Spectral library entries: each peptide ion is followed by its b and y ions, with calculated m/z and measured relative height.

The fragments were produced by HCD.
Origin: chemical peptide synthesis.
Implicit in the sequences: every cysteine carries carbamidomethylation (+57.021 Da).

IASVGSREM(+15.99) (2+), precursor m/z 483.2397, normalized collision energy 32
166.053 7 y(1)
185.128 52 b(2)
272.160 16 b(3)
295.096 1 y(2)
298.129 1 y(5)++
347.663 2 y(6)++
391.179 1 y(7)++
451.197 1 y(3)
538.229 9 y(4)
595.250 100 y(5)
694.319 22 y(6)
781.351 77 y(7)
852.388 34 y(8)

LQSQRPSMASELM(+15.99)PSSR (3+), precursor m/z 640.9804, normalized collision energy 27
175.119 12 y(1)
223.622 4 y(4)++
242.150 23 b(2)
262.151 12 y(2)
297.139 5 y(5)++
329.182 2 b(3)
349.183 2 y(3)
353.681 2 y(6)++
446.236 48 y(4)
461.719 2 y(8)++
464.737 3 b(8)++
497.237 2 y(9)++
500.256 7 b(9)++
543.772 4 b(10)++
593.271 31 y(5)
608.293 15 b(11)++
613.342 6 b(5)
664.835 6 b(12)++
706.355 16 y(6)
732.850 8 y(13)++
738.353 3 b(13)++
796.880 9 y(14)++
830.395 18 b(15)++
835.398 11 y(7)
840.396 100 y(15)++
904.425 14 y(16)++
922.430 10 y(8)
928.467 4 b(8)
993.467 5 y(9)
999.504 7 b(9)
1215.579 9 b(11)
1308.592 1 y(12)

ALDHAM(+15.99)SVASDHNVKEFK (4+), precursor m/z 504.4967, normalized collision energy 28
147.113 6 y(1)
185.128 10 b(2)
294.181 22 y(2)
328.147 5 b(6)++
368.521 3 y(9)+++
371.663 4 b(7)++
392.200 5 y(10)+++
421.197 1 b(8)++
423.224 4 y(3)
437.214 4 b(4)
451.248 23 y(7)++
500.232 4 b(10)++
508.251 4 b(5)
508.762 7 y(8)++
551.319 5 y(4)
552.278 24 y(9)++
572.611 10 y(15)+++
587.796 100 y(10)++
610.953 67 y(16)+++
637.330 9 y(11)++
648.648 29 y(17)+++
650.387 4 y(5)
680.846 14 y(12)++
742.319 21 b(7)
754.364 5 y(13)++
764.430 6 y(6)
789.883 10 y(14)++
841.387 3 b(8)
901.489 3 y(7)
1103.548 1 y(9)

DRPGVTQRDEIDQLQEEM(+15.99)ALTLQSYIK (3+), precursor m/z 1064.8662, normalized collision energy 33
147.113 76 y(1)
260.197 35 y(2)
272.135 24 b(2)
510.292 38 y(4)
513.260 29 b(9)++
634.323 26 b(11)++
691.837 100 b(12)++
812.408 58 b(14)++
876.437 42 b(15)++
940.958 33 b(16)++
1005.480 61 b(17)++
1025.512 35 b(9)
1078.997 18 b(18)++
1114.516 25 b(19)++
1171.058 22 b(20)++
1382.666 24 b(12)

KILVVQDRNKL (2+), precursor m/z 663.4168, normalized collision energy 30
132.102 2 y(1)
242.186 18 b(2)
260.197 5 y(2)
355.270 20 b(3)
374.240 2 y(3)
436.751 6 y(7)++
454.339 21 b(4)
486.285 8 y(8)++
530.341 23 y(4)
533.822 3 b(9)++
542.827 52 y(9)++
553.407 11 b(5)
597.870 42 b(10)++
599.369 21 y(10)++
645.368 14 y(5)
681.466 3 b(6)
773.426 46 y(6)
796.493 8 b(7)
872.495 90 y(7)
952.594 3 b(8)
971.563 70 y(8)
1066.637 7 b(9)
1084.647 100 y(9)
1197.731 21 y(10)